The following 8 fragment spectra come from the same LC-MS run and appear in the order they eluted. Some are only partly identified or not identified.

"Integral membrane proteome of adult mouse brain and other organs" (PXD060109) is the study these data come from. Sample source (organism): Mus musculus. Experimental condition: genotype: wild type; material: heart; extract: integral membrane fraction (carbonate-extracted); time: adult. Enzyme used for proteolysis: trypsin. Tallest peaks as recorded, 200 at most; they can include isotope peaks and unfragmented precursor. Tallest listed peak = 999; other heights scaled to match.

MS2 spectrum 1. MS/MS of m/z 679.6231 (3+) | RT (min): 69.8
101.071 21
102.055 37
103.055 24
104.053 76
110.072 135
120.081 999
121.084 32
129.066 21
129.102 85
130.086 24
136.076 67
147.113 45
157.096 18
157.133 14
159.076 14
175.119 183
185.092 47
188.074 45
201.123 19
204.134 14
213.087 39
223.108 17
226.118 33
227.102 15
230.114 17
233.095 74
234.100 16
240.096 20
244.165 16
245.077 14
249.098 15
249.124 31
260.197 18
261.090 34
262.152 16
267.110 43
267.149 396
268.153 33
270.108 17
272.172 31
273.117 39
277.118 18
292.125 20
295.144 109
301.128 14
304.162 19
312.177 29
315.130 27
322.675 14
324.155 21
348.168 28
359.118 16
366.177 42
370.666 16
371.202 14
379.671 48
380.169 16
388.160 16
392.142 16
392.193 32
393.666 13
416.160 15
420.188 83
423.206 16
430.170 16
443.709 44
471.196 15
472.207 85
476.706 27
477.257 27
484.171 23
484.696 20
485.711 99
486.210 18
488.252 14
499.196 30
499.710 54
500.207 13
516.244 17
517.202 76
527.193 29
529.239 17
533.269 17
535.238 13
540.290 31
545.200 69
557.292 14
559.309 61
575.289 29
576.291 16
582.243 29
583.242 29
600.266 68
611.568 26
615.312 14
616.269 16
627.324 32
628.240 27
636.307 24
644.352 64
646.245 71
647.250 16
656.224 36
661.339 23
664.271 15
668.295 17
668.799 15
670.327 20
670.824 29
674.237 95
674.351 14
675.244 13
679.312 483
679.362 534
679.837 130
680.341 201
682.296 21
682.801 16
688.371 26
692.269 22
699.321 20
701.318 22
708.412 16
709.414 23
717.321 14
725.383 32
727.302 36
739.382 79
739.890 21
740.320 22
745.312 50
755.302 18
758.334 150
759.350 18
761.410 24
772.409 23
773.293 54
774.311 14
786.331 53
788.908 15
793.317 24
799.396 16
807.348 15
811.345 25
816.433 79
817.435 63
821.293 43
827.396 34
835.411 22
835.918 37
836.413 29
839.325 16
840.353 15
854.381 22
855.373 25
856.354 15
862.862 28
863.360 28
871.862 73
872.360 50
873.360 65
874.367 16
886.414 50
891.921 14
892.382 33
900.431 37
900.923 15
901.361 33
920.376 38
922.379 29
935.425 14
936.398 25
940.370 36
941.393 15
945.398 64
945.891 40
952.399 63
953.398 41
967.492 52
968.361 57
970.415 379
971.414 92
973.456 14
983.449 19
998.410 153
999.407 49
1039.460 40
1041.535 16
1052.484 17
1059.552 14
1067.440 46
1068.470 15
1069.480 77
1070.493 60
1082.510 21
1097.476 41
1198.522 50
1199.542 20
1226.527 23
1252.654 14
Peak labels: no assignments
Best match: no confident match

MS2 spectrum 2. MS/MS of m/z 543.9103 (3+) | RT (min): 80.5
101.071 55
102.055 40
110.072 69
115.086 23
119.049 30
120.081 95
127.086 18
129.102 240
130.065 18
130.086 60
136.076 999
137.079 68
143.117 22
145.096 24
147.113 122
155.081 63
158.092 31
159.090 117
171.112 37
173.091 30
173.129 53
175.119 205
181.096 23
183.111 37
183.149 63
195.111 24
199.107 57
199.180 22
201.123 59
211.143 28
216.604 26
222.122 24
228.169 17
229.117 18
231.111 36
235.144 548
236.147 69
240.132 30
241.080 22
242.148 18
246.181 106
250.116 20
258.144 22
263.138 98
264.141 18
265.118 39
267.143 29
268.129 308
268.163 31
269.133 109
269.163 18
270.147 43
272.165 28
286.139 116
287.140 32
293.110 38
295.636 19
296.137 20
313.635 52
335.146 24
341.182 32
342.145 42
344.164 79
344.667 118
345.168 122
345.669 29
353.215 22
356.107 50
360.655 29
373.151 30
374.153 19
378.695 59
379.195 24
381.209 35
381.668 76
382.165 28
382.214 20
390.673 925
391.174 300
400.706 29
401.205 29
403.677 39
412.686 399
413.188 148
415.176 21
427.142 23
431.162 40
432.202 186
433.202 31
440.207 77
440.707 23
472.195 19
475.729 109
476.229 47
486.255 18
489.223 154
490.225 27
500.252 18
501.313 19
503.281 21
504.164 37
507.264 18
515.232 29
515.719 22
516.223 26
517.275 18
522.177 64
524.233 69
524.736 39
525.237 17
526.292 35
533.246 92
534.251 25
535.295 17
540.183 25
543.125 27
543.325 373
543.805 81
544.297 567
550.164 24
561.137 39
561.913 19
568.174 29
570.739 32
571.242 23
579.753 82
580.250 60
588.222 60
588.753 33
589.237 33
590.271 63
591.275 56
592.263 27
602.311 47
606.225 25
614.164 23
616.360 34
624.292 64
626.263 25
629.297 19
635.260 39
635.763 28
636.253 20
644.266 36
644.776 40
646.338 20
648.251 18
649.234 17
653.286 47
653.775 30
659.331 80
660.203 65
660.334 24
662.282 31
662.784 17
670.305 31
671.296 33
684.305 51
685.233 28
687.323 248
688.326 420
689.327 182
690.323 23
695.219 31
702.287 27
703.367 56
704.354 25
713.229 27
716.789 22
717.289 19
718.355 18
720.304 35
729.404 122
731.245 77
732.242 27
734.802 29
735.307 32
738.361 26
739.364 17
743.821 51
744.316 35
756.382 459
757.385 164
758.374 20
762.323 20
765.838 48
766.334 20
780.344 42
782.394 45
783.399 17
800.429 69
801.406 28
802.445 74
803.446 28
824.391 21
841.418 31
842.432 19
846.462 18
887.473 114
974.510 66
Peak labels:
175.119 → y1
335.146 → y2
432.202 → y3
216.604 → y3++
533.246 → y4
646.338 → y5
703.367 → y6
400.706 → y7++
684.305 → y12++
765.838 → y13++
263.138 → b2
660.203 → b5
731.245 → b6
158.092 → y1-NH3
415.176 → y3-NH3
515.232 → y4-H2O
516.223 → y4-NH3
629.297 → y5-NH3
782.394 → y7-H2O
713.229 → b6-H2O
235.144 → a2
286.139 → int(DAV)
561.137 → int(YE(+23.96)ED)
102.055 → E immonium
136.076 → Y immonium
137.079 → Y immonium iso1
236.147 → a2 iso1
264.141 → b2 iso1
287.140 → int(DAV) iso1
401.205 → y7++ iso1
433.202 → y3 iso1
534.251 → y4 iso1
732.242 → b6 iso1
766.334 → y13++ iso1
783.399 → y7-H2O iso1
Best match: VYEEDAVPGLTPC(+57.02)R with an aluminium ion in place of three protons (+23.958 Da) (unlocalised), probability 60%

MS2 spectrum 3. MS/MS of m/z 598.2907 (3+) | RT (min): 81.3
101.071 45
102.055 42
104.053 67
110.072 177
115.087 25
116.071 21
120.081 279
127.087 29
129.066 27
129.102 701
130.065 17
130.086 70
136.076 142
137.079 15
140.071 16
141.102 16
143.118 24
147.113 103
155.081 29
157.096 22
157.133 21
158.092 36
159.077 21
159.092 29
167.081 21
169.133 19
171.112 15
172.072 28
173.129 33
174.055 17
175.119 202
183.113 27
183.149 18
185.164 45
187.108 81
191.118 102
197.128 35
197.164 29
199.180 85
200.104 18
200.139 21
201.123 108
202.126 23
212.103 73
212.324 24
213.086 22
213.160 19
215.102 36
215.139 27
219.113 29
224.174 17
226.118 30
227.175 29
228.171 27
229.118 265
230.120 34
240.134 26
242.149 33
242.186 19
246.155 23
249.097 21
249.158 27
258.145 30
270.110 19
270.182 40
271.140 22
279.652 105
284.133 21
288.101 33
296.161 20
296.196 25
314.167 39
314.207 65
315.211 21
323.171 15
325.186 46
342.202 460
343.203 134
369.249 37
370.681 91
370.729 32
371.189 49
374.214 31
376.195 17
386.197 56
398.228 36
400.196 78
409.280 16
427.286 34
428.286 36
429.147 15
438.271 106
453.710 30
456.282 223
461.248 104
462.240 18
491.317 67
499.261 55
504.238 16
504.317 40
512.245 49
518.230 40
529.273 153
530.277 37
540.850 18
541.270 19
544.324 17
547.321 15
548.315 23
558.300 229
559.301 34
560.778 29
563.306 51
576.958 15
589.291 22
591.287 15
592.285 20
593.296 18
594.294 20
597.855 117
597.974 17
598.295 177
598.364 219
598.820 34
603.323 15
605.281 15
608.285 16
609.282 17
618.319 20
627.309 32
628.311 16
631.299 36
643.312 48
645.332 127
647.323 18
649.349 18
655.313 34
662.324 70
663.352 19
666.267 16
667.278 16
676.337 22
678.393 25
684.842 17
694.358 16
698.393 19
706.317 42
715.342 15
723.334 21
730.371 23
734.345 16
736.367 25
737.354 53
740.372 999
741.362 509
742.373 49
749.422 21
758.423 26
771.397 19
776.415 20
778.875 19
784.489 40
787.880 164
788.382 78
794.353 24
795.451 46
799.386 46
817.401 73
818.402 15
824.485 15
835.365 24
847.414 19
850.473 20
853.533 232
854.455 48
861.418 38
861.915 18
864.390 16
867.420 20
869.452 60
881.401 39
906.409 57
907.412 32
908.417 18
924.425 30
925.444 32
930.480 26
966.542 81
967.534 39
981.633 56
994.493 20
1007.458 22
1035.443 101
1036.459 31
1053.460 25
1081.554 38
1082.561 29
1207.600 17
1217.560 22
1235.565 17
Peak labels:
175.119 → y1
374.214 → y3
461.248 → y4
558.300 → y5
279.652 → y5++
645.332 → y6
323.171 → y6++
758.423 → y7
737.354 → y13++
787.880 → y14++
861.418 → y15++
219.113 → b2
662.324 → b6
906.409 → b8
453.710 → b8++
1035.443 → b9
518.230 → b9++
1235.565 → b11
158.092 → y1-NH3
541.270 → y5-NH3
271.140 → y5-NH3++
314.167 → y6-H2O++
869.452 → y8-H2O
778.875 → y14-H2O++
1217.560 → b11-H2O
609.282 → b11-H2O++
191.118 → a2
1007.458 → a9
592.285 → precursor-H2O+++
598.295 → precursor+++
101.071 → Q immonium
102.055 → E immonium
120.081 → F immonium
559.301 → y5 iso1
788.382 → y14++ iso1
861.915 → y15++ iso1
907.412 → b8 iso1
908.417 → b8 iso2
Best match: AFTGREFD(-18.01)ELSPSAQR, probability 80%; else AFTGREFDE(-18.01)LSPSAQR, probability 10%

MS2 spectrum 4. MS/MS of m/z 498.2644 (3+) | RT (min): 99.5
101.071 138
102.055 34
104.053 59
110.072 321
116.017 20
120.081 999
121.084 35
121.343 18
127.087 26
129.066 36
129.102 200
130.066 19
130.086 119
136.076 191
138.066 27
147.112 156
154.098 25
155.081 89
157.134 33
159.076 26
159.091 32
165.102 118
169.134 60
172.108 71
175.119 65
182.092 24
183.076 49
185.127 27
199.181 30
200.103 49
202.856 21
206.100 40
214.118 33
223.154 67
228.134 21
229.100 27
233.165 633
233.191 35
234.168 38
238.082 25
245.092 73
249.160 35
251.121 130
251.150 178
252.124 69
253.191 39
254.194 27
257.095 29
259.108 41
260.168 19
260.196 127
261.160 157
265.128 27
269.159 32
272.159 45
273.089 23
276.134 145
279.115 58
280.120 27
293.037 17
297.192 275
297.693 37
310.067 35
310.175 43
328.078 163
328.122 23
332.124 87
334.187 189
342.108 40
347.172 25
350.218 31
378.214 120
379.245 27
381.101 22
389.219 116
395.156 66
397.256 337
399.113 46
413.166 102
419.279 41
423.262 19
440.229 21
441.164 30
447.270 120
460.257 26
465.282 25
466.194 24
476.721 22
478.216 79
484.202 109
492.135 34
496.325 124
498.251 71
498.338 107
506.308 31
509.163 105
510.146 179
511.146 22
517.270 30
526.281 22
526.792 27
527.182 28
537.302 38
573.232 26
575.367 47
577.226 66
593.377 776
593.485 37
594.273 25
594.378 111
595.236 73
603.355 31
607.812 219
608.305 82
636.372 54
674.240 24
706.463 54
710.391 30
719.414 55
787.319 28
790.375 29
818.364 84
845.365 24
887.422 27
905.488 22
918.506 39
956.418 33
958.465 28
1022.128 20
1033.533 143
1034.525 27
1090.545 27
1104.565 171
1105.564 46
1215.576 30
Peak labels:
147.112 → y1
260.196 → y2
397.256 → y3
496.325 → y4
593.377 → y5
297.192 → y5++
706.463 → y6
918.506 → y8
1033.533 → y9
517.270 → y9++
1104.565 → y10
261.160 → b2
389.219 → b3
460.257 → b4
787.319 → b7
129.102 → y1-H2O
130.086 → y1-NH3
379.245 → y3-H2O
607.812 → y11-H2O++
1215.576 → b11-H2O
233.165 → a2
172.108 → int(QA-CO)
200.103 → int(QA)
223.154 → int(HL-CO)
251.150 → int(HL)
276.134 → int(FQ)
328.078 → int(DN(-17.03)D)
334.187 → int(PVH)
347.172 → int(FQA)
350.218 → int(VHL)
399.113 → int(ADN(-17.03)D)
441.164 → int(DN(-17.03)DL)
447.270 → int(LPVH)
101.071 → Q immonium
110.072 → H immonium
120.081 → F immonium
121.084 → F immonium iso1
234.168 → a2 iso1
297.693 → y5++ iso1
594.378 → y5 iso1
1105.564 → y10 iso1
Best match: LFQADN(-17.03)DLPVHLK, probability 70%

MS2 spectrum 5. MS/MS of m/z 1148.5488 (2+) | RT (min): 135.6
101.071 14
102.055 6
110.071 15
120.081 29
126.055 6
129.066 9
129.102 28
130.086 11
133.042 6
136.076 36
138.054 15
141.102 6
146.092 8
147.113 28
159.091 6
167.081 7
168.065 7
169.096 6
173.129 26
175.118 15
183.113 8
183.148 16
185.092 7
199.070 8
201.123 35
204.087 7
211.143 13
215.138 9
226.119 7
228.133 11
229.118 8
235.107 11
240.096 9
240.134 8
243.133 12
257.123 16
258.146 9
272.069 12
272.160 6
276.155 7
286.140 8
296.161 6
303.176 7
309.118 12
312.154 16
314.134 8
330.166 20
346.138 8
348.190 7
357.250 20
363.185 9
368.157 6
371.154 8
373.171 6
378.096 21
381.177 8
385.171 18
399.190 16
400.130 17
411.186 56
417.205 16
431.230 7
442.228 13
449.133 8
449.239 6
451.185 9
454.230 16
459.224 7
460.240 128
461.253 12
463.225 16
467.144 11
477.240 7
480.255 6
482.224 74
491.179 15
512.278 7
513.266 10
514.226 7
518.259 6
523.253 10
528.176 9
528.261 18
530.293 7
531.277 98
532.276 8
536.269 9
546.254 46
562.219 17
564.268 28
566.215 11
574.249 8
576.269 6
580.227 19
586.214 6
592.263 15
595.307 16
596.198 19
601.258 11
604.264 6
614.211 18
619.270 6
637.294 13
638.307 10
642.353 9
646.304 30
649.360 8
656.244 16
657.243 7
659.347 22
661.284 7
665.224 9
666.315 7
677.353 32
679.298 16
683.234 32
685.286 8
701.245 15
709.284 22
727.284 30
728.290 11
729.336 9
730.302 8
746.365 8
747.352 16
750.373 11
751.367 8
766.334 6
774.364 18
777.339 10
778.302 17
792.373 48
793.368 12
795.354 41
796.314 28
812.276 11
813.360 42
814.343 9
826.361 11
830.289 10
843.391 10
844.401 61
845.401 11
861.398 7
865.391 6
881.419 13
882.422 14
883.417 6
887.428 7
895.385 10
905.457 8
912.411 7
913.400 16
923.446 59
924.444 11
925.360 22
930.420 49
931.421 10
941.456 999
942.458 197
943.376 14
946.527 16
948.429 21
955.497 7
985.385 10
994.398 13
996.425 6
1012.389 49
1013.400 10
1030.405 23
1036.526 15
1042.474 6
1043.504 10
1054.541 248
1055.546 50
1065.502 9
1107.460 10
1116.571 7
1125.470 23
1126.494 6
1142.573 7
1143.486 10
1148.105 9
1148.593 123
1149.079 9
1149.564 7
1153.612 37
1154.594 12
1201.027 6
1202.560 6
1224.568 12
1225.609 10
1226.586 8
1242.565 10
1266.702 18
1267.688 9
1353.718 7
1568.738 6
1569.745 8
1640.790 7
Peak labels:
147.113 → y1
276.155 → y2
363.185 → y3
460.240 → y4
531.277 → y5
646.304 → y6
747.352 → y7
844.401 → y8
941.456 → y9
1054.541 → y10
1153.612 → y11
1266.702 → y12
1353.718 → y13
201.123 → b2
330.166 → b3
564.268 → b5
677.353 → b6
792.373 → b7
943.376 → b8
1030.405 → b9
1143.486 → b10
1242.565 → b11
129.102 → y1-H2O
130.086 → y1-NH3
258.146 → y2-H2O
442.228 → y4-H2O
513.266 → y5-H2O
729.336 → y7-H2O
923.446 → y9-H2O
1036.526 → y10-H2O
183.113 → b2-H2O
312.154 → b3-H2O
399.190 → b4-H2O
546.254 → b5-H2O
659.347 → b6-H2O
774.364 → b7-H2O
925.360 → b8-H2O
1012.389 → b9-H2O
1125.470 → b10-H2O
173.129 → a2
536.269 → a5
649.360 → a6
141.102 → int(AP-CO)
167.081 → int(PS-H2O)
169.096 → int(AP)
183.148 → int(LP-CO)
185.092 → int(PS)
211.143 → int(LP)
215.138 → int(LE-CO)
229.118 → int(LD)
235.107 → int(SF)
243.133 → int(LE)
296.161 → int(PPT)
314.134 → int(PTD)
348.190 → int(SFL)
371.154 → int(DAPS)
385.171 → int(PTDA)
411.186 → int(PPTD)
451.185 → int(C(+47.98)SLV)
467.144 → int(LDC(+47.98)S)
482.224 → int(PPTDA)
102.055 → E immonium
120.081 → F immonium
532.276 → y5 iso1
845.401 → y8 iso1
924.444 → y9-H2O iso1
942.458 → y9 iso1
1013.400 → b9-H2O iso1
1055.546 → y10 iso1
Best match: SLESFLDC(+47.98)SLVLPPTDAPSEK, probability 90%
Bond coverage: 18 of 20
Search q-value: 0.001

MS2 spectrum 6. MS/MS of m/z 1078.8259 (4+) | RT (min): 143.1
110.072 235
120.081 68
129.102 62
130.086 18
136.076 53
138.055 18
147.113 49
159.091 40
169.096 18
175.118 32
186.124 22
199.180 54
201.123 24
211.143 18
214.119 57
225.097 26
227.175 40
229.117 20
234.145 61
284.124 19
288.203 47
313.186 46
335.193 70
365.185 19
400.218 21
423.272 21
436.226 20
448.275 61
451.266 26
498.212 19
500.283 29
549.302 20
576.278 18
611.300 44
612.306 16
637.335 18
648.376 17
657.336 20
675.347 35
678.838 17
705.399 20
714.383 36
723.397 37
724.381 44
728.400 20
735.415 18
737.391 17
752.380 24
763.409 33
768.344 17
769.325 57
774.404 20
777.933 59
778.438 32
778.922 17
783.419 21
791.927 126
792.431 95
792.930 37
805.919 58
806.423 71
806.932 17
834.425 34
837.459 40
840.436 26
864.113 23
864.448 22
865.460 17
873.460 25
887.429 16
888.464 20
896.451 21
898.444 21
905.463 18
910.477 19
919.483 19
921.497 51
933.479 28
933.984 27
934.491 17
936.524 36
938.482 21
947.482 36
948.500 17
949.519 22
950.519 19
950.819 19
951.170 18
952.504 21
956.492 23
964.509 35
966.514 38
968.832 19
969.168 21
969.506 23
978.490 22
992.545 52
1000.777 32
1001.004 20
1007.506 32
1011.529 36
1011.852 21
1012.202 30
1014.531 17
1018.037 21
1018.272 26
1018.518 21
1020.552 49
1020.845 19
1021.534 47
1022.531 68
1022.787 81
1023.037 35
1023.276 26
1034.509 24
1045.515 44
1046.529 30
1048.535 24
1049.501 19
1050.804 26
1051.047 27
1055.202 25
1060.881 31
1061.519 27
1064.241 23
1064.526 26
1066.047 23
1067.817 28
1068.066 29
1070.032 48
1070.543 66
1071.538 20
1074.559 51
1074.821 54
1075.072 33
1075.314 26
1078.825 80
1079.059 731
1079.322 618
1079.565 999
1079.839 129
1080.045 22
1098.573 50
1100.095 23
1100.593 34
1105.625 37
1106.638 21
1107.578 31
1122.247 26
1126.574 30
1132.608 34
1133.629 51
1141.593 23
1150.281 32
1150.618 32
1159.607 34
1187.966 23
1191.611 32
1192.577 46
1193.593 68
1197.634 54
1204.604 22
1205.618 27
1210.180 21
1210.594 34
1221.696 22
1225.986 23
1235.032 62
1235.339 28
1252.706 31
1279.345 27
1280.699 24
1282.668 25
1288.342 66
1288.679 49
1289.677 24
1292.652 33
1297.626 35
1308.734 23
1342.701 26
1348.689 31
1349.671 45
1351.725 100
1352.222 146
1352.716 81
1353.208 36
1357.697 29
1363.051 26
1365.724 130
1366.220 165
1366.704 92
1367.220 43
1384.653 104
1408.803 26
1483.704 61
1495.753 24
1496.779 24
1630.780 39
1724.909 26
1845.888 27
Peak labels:
147.113 → y1
234.145 → y2
335.193 → y3
448.275 → y4
763.409 → y7
949.519 → y9
1020.552 → y10
1133.629 → y11
1280.699 → y12
1408.803 → y13
966.514 → y18++
1100.095 → y21++
1365.724 → y26++
956.492 → y27+++
227.175 → b2
451.266 → b4
611.300 → b5
724.381 → b6
837.459 → b7
936.524 → b8
1221.696 → b11
1308.734 → b12
723.397 → b13++
791.927 → b14++
933.479 → b17++
1141.593 → b21++
968.832 → b27+++
1011.529 → b28+++
129.102 → y1-H2O
130.086 → y1-NH3
159.091 → y3-H2O++
714.383 → b13-H2O++
1048.535 → b19-H2O++
199.180 → a2
423.272 → a4
1074.559 → precursor-NH3++++
1078.825 → precursor++++
284.124 → int(PAD)
498.212 → int(LSHC(+57.02))
110.072 → H immonium
120.081 → F immonium
612.306 → b5 iso1
792.431 → b14++ iso1
792.930 → b14++ iso2
933.984 → b17++ iso1
934.491 → b17++ iso2
950.519 → y9 iso1
969.168 → b27+++ iso1
969.506 → b27+++ iso2
1100.593 → y21++ iso1
1366.220 → y26++ iso1
Best match: LLSHC(+57.02)LLVTLASHHPADFTPAVHASLDKFLASVS(+27.99)TVLTSK, probability 15%; else LLSHC(+57.02)LLVTLASHHPADFTPAVHASLDKFIASVS(+27.99)TVLTSK, probability 15%; else LLSHC(+57.02)LLVTLASHHPADFTPAVHASLDKFLASVST(+27.99)VLTSK, probability 5%

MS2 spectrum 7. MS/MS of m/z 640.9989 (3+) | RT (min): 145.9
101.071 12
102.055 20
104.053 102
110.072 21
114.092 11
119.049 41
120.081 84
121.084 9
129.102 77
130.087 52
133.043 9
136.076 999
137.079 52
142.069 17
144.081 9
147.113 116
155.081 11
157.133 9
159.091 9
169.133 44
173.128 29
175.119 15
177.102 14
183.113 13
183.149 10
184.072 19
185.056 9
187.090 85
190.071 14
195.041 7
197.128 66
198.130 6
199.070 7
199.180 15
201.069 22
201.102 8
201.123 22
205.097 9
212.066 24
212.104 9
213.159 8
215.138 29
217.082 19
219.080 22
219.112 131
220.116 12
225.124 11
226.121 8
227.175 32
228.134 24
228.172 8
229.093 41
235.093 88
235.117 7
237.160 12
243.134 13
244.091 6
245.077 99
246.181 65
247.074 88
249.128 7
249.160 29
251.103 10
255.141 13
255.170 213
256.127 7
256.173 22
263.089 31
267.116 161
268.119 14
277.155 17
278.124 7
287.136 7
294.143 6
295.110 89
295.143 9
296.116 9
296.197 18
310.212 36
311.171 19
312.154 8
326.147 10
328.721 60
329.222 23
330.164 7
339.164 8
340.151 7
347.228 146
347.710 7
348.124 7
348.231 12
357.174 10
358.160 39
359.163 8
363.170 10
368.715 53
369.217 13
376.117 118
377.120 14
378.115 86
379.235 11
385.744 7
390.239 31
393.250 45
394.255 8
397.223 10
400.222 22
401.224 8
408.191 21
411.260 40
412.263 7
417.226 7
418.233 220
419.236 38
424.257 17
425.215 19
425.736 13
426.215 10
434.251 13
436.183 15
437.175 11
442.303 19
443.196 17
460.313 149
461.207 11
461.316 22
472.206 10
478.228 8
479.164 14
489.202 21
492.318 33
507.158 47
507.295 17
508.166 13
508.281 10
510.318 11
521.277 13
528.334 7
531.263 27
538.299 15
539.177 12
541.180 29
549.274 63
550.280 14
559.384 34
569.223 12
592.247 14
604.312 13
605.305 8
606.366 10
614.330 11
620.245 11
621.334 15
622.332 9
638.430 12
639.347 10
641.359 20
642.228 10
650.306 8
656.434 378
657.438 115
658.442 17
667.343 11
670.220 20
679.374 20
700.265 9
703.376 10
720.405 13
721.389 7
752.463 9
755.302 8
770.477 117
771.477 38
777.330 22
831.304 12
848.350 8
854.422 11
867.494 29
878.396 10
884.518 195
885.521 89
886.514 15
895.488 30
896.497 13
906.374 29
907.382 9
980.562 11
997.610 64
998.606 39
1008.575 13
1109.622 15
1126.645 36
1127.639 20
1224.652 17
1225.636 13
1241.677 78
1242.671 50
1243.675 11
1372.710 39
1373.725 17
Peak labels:
147.113 → y1
246.181 → y2
347.228 → y3
460.313 → y4
559.384 → y5
656.434 → y6
328.721 → y6++
770.477 → y7
385.744 → y7++
884.518 → y8
997.610 → y9
1126.645 → y10
1241.677 → y11
621.334 → y11++
1372.710 → y12
255.170 → b2
418.233 → b3
549.274 → b4
129.102 → y1-H2O
130.087 → y1-NH3
228.172 → y2-H2O
442.303 → y4-H2O
638.430 → y6-H2O
752.463 → y7-H2O
867.494 → y8-NH3
434.251 → y8-NH3++
1109.622 → y10-NH3
1224.652 → y11-NH3
237.160 → b2-H2O
400.222 → b3-H2O
531.263 → b4-H2O
777.330 → b6-H2O
906.374 → b7-H2O
114.092 → a1
227.175 → a2
390.239 → a3
521.277 → a4
169.133 → int(PV-CO)
173.128 → int(TV-CO)
183.113 → int(TV-H2O)
197.128 → int(PV)
201.123 → int(TV)
212.104 → int(NP)
213.159 → int(VL)
215.138 → int(LT)
217.082 → int(DE-CO)
219.080 → int(MD-CO)
225.124 → int(EI-H2O)
228.134 → int(IN)
229.093 → int(NN)
235.093 → int(MM-CO)
243.134 → int(EI)
245.077 → int(DE)
247.074 → int(MD)
249.160 → int(LY-CO)
263.089 → int(MM)
267.116 → int(YM-CO)
277.155 → int(LY)
295.110 → int(YM)
310.212 → int(PVL)
311.171 → int(NPV)
326.147 → int(NNP)
339.164 → int(EIN-H2O)
340.151 → int(DEI-H2O)
357.174 → int(EIN)
358.160 → int(DEI)
376.117 → int(MDE)
378.115 → int(MMD)
411.260 → int(PVLT)
424.257 → int(NPVL)
425.215 → int(NNPV)
472.206 → int(DEIN)
489.202 → int(MDEI)
507.158 → int(MMDE)
541.180 → int(YMMD)
102.055 → E immonium
104.053 → M immonium
136.076 → Y immonium
137.079 → Y immonium iso1
198.130 → int(PV) iso1
256.173 → b2 iso1
268.119 → int(YM-CO) iso1
296.116 → int(YM) iso1
329.222 → y6++ iso1
348.231 → y3 iso1
359.163 → int(DEI) iso1
377.120 → int(MDE) iso1
401.224 → b3-H2O iso1
412.263 → int(PVLT) iso1
419.236 → b3 iso1
426.215 → int(NNPV) iso1
461.316 → y4 iso1
508.166 → int(MMDE) iso1
550.280 → b4 iso1
657.438 → y6 iso1
658.442 → y6 iso2
771.477 → y7 iso1
885.521 → y8 iso1
907.382 → b7-H2O iso1
998.606 → y9 iso1
1127.639 → y10 iso1
1242.671 → y11 iso1
1243.675 → y11 iso2
1373.725 → y12 iso1
Best match: (+27.99)-ILYMMDEINNPVLTVK, probability 75%

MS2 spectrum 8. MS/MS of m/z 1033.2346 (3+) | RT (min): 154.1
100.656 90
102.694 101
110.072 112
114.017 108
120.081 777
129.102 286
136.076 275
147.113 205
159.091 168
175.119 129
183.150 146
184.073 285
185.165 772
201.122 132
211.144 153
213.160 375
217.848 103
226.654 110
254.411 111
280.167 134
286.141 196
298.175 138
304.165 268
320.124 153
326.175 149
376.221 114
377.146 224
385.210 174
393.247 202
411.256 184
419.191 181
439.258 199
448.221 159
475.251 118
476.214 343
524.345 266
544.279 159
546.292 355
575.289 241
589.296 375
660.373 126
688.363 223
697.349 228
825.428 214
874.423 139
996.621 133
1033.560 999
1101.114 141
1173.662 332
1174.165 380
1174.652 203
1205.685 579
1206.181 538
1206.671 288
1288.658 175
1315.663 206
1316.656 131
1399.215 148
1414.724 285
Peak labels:
147.113 → y1
376.221 → y3
697.349 → y6
1315.663 → y11
1414.724 → y12
1205.685 → y21++
213.160 → b2
385.210 → b4
589.296 → b6
688.363 → b7
129.102 → y1-H2O
1173.662 → y21-CH4SO++
185.165 → a2
660.373 → a7
280.167 → int(PIS-H2O)
286.141 → int(IGD)
298.175 → int(PIS)
304.165 → int(FGV)
320.124 → int(GDF)
377.146 → int(GDFG)
419.191 → int(DFGV)
524.345 → int(PISIL)
120.081 → F immonium
136.076 → Y immonium
1174.165 → y21-CH4SO++ iso1
1206.181 → y21++ iso1
1316.656 → y11 iso1
Best match: VIGDFGVPISILIM(+15.99)VLVDS(+27.99)FIKGTYTQK, probability 35%